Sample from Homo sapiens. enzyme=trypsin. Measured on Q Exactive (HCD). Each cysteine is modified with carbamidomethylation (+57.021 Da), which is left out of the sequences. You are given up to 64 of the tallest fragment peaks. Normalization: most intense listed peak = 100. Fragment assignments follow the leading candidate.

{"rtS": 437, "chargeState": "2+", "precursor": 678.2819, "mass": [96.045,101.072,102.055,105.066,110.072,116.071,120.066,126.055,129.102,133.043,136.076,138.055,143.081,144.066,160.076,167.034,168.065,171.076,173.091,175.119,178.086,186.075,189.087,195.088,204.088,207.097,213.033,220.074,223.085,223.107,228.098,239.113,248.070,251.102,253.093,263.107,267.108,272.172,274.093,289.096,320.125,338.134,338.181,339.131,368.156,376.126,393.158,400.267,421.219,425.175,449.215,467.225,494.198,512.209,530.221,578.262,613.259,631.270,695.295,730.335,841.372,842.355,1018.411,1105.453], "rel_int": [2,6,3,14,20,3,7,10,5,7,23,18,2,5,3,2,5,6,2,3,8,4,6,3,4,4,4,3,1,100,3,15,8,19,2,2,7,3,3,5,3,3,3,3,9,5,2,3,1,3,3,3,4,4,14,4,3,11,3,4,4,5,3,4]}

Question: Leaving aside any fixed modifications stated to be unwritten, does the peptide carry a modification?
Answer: No, nothing to report.

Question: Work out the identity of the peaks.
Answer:
| m/z | ion |
|---|---|
| 120.066 | y_1 |
| 207.097 | y_2 |
| 393.158 | y_4 |
| 530.221 | y_5 |
| 631.270 | y_6 |
| 730.335 | y_7 |
| 1018.411 | y_9 |
| 1105.453 | y_10 |
| 251.102 | b_2 |
| 338.134 | b_3 |
| 102.055 | y_1-H2O |
| 189.087 | y_2-H2O |
| 512.209 | y_5-H2O |
| 613.259 | y_6-H2O |
| 841.372 | y_8-NH3 |
| 320.125 | b_3-H2O |
| 223.107 | a_2 |
| 220.074 | internal-SC-CO |
| 239.113 | internal-TH |
| 248.070 | internal-SC |
| 267.108 | internal-HE |
| 289.096 | internal-CQ |
| 338.181 | internal-VTH |
| 368.156 | internal-THE |
| 376.126 | internal-SCQ |
| 425.175 | internal-THEG |
| 467.225 | internal-VTHE |
| 101.072 | imm(Q) |
| 110.072 | imm(H) |
| 133.043 | imm(C(cam)) |
| 136.076 | imm(Y) |

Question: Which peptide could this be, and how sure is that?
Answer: SYSCQVTHEGST, very high, 99%

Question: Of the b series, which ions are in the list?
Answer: b2 and b3.